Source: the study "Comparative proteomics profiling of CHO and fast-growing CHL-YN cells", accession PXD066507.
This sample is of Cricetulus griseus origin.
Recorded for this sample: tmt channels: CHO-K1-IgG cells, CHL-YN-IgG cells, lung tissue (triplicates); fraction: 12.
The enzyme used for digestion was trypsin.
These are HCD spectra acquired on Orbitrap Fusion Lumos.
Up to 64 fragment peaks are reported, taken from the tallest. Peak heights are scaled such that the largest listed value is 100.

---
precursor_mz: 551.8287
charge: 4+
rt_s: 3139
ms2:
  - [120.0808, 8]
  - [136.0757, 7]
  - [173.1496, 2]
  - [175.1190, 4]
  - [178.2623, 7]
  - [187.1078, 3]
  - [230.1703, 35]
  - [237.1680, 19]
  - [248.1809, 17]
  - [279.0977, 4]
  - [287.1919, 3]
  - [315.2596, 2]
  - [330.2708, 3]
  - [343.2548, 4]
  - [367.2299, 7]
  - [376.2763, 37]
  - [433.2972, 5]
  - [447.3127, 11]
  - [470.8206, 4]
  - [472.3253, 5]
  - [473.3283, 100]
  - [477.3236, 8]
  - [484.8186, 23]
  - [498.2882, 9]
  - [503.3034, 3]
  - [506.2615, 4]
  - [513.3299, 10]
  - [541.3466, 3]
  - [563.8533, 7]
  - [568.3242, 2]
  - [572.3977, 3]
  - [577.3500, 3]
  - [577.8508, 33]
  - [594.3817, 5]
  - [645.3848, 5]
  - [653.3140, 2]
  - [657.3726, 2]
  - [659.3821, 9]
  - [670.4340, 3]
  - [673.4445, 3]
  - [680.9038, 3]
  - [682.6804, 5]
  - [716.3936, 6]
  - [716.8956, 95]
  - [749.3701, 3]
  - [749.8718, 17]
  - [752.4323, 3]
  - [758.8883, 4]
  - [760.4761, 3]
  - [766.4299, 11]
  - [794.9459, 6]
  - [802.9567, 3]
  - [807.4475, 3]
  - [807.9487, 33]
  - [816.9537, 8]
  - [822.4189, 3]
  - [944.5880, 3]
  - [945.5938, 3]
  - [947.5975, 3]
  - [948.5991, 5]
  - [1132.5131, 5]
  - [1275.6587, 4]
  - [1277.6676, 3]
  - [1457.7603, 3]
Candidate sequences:
- [TMT6plex]-GPNIK[TMT6plex]GEYDVTVPK[TMT6plex] (99%)
Modifications: a TMT 6/10/11-plex tag on the N-terminus, a TMT 6/10/11-plex tag on K5 and a TMT 6/10/11-plex tag on K14
Precursor error: +1.6 ppm
Matched intensity: 67%
Cleavages seen: 11 of 13
Order not fixed by the main ion series: P2-N3, I4-K5
Assignments: Imm-Y 136.0757, cleaved tag 230.1703, y2 2+ 237.1680, int. YD 279.0977, b1 287.1919, y1 376.2763, y2 473.3283, b5 2+ 484.8186, b3 498.2882, b6 2+ 513.3299, y3 572.3977, b7 2+ 577.8508, b8 2+ 659.3821, y4 673.4445, b9 2+ 716.8956, b10 2+ 766.4299, b11-H2O 2+ 807.9487, b11 2+ 816.9537